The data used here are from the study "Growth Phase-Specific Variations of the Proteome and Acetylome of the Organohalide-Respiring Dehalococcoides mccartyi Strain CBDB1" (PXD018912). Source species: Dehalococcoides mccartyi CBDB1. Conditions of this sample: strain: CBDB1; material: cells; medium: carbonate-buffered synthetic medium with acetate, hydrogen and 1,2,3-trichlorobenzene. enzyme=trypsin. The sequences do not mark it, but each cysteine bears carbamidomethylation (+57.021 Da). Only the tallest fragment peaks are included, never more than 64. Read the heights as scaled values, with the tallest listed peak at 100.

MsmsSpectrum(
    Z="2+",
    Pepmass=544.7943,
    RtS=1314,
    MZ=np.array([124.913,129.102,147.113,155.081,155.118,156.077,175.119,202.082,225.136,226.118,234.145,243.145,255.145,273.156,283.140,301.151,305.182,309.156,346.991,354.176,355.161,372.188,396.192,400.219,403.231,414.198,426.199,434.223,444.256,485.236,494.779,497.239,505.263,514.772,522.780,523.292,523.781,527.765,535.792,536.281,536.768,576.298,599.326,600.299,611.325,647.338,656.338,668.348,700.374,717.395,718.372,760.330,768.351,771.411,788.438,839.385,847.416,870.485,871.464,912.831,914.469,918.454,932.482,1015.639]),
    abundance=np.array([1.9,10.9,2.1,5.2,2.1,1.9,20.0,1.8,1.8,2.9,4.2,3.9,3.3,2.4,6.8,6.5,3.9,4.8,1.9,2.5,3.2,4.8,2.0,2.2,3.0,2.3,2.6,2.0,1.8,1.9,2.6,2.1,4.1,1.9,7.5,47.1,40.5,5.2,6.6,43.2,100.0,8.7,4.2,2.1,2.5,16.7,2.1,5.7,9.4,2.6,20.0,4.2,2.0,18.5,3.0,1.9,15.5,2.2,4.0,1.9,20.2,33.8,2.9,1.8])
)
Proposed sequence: [Carbamyl]-GTVATGRVER
Estimated confidence: medium
Observed mass: 1087.574 Da
Annotation: {"175.12": "y1", "202.08": "b2", "273.16": "a3", "283.14": "b3-H2O", "301.15": "b3", "354.18": "b4-H2O", "372.19": "b4", "403.23": "y3", "444.26": "y8++", "494.78": "y9++", "535.79": "parent-H2O++", "536.28": "parent-NH3++", "599.33": "y5-NH3", "668.35": "b7-H2O", "700.37": "y6-NH3", "717.40": "y6", "771.41": "y7-NH3", "788.44": "y7", "870.49": "y8-NH3", "914.47": "b9"}